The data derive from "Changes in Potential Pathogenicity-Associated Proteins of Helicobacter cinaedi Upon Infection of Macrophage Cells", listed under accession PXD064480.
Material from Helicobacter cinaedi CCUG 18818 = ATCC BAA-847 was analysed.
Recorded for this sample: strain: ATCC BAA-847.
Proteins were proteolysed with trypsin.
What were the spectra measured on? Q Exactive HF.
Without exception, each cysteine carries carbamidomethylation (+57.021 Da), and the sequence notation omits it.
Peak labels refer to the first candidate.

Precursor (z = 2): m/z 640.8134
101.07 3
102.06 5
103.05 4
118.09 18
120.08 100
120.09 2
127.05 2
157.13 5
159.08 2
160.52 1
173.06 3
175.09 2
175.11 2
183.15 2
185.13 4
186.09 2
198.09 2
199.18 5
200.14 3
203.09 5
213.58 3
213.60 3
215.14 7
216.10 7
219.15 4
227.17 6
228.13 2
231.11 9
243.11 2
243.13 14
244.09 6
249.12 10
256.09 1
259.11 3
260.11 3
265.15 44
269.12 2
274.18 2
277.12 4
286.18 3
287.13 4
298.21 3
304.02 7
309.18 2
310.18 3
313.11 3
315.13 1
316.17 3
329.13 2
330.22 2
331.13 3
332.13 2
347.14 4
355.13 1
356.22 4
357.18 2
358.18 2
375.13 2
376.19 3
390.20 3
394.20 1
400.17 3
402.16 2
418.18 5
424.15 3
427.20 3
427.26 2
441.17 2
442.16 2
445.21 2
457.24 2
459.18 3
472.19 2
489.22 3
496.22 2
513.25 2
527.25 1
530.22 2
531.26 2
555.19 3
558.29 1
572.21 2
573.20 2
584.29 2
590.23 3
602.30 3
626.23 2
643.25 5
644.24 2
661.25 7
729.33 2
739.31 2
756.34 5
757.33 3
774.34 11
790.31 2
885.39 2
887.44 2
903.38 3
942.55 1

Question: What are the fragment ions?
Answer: {"118.09": "y1", "265.15": "y2", "394.20": "y3", "173.06": "b2", "244.09": "b3", "459.18": "b5", "590.23": "b6", "661.25": "b7", "774.34": "b8", "887.44": "b9", "376.19": "y3-18", "313.11": "b4-18", "441.17": "b5-18", "442.16": "b5-17", "572.21": "b6-18", "573.20": "b6-17", "643.25": "b7-18", "644.24": "b7-17", "756.34": "b8-18", "757.33": "b8-17", "216.10": "a3", "157.13": "internal AI-28", "159.08": "internal AS", "175.09": "internal MA-28", "185.13": "internal AI", "199.18": "internal II-28", "203.09": "internal MA", "215.14": "internal IE-28", "227.17": "internal II", "243.13": "internal IE", "249.12": "internal EF-28", "259.11": "internal EF-18", "260.11": "internal QM", "269.12": "internal ASQ-18", "277.12": "internal EF", "287.13": "internal ASQ", "298.21": "internal AII", "316.17": "internal MAI", "329.13": "internal SQM-18", "347.14": "internal SQM", "356.22": "internal IIE", "390.20": "internal IEF", "402.16": "internal DASQ", "418.18": "internal ASQM", "427.26": "internal AIIE", "101.07": "imm(Q)", "102.06": "imm(E)", "120.08": "imm(F)"}

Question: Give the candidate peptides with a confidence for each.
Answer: GDASQMAIIEFV
How sure: 99%

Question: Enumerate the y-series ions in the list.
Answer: y1, y2 and y3.

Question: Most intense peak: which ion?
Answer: The signal at m/z 120.08 corresponds to imm(F), namely the immonium ion of phenylalanine.

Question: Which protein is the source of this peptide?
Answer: Large ribosomal subunit protein bL17 (rplQ, A0AAI8QGL2), residues 105 to 116.